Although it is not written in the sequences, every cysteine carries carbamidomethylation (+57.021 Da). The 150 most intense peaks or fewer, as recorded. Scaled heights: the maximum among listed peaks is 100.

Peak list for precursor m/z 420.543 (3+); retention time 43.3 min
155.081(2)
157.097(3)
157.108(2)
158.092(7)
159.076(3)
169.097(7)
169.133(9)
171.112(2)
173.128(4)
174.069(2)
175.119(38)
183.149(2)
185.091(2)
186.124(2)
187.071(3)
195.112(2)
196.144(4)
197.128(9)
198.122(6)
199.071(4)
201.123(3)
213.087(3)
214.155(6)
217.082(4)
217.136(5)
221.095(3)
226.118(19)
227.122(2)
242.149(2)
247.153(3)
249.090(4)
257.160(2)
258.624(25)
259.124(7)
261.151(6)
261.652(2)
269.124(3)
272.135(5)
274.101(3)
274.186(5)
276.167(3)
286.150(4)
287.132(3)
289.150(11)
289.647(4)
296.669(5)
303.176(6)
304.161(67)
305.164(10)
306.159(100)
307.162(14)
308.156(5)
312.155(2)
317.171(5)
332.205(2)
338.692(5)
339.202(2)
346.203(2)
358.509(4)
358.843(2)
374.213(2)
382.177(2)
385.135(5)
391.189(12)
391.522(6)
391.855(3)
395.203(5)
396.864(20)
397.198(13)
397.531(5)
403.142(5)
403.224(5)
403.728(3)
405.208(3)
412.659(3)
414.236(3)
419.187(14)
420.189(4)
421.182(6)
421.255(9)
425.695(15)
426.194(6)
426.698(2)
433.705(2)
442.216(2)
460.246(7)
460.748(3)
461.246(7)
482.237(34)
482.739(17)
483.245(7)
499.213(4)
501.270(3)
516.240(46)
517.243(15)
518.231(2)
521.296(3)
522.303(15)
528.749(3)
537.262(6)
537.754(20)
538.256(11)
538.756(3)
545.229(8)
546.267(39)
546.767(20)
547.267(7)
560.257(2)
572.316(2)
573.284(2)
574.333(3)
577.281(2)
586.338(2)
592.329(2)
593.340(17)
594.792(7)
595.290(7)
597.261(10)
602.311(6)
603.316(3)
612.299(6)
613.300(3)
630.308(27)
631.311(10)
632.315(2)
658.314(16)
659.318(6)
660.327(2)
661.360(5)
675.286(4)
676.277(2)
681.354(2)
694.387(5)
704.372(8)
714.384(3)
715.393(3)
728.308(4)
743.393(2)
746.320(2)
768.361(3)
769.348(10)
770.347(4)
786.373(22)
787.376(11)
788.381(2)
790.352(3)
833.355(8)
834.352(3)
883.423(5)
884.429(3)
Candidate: APQISADRDMR
Confidence: 99%
Modified residues: none; Molecular formula: C50H86N18O18S; Bonds covered: 8 of 10; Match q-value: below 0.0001; Source protein: DUF1499 domain-containing protein (SPO2463, Q5LQM5); Location: 32-42; Species: Ruegeria pomeroyi; Precursor neutral mass: 1258.607 Da; Residues the ladder does not order: A6-D7, R8-D9
Interpreted peaks:
306.159: y2
546.267: y9 2+
175.119: y1
482.237: y8 2+
537.754: y9-NH3 2+
396.864: y10 3+
546.767: y9 2+ isotope
482.739: y8 2+ isotope
425.695: y7 2+
307.162: y2 isotope
397.198: y10 3+ isotope
289.150: y4 2+
538.256: y9-NH3 2+ isotope
833.355: y7-NH3
158.092: y1-NH3
594.792: y10 2+
169.097: b2
547.267: y9 2+ 2nd isotope
595.290: y10 2+ isotope
537.262: y9-H2O 2+
612.299: PQISAD internal
426.194: y7 2+ isotope
397.531: y10 3+ 2nd isotope
675.286: y5-NH3
538.756: y9-NH3 2+ 2nd isotope
834.352: y7-NH3 isotope
274.101: SAD internal
613.300: PQISAD internal isotope
577.281: y4
746.320: y6-NH3
339.202: PQI internal
426.698: y7 2+ 2nd isotope
560.257: y4-NH3
157.108: y1-H2O
382.177: y6 2+
Further peaks fit a co-eluting peptide: KVGESEIPDER (3+, m/z 420.21): y2 304.161, b4 414.236, y3 419.187, y4 516.240, b6 630.308, b7 743.393

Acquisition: The study covers Alteromonas macleodii and Ruegeria pomeroyi DSS-3. The sample: strain: DSS-3; material: cells; medium: acetate. Protease for the digest: trypsin. Mass spectrometer used: Orbitrap Fusion.